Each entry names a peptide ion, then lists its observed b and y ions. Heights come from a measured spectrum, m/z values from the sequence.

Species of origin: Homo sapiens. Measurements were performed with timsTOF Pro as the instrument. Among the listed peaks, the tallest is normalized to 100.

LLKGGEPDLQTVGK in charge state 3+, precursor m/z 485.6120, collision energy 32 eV
(404.250,100) = y4
(532.309,71) = y5
(598.356,36) = b6
(645.393,60) = y6
(760.420,32) = y7
(857.473,84) = y8

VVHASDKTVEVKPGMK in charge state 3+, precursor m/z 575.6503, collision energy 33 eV
(336.203,100) = b3
(432.228,18) = y4
(609.299,37) = b6
(659.391,20) = y6
(695.374,37) = y13++
(737.394,15) = b7
(763.903,54) = y14++
(788.433,52) = y7
(813.438,37) = y15++
(887.502,21) = y8
(988.550,28) = y9
(1066.553,34) = b10

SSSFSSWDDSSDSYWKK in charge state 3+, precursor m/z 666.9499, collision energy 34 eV
(461.287,100) = y3
(583.236,48) = b6
(615.767,55) = y10++
(624.350,59) = y4
(711.382,49) = y5
(769.315,67) = b7
(795.839,55) = y13++
(826.409,36) = y6
(869.373,30) = y14++
(912.889,46) = y15++
(913.441,71) = y7
(1000.473,46) = y8
(1115.500,48) = y9
(1230.527,26) = y10
(1416.607,27) = y11

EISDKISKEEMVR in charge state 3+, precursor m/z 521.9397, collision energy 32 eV
(387.206,77) = b7++
(439.724,86) = y7++
(534.270,53) = y4
(560.313,100) = y9++
(661.343,62) = y11++
(663.313,79) = y5
(791.408,59) = y6
(878.440,22) = y7
(991.524,69) = y8

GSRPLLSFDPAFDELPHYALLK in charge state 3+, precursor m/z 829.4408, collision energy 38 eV
(421.250,100) = y7++
(444.318,80) = y4
(624.383,62) = b6
(644.838,80) = b12++
(702.351,67) = b13++
(711.415,50) = b7
(744.440,81) = y6
(814.920,75) = y14++
(841.493,58) = y7
(954.577,62) = y8
(973.510,72) = b9
(1114.063,54) = b20++
(1141.600,77) = b11
(1532.738,20) = b14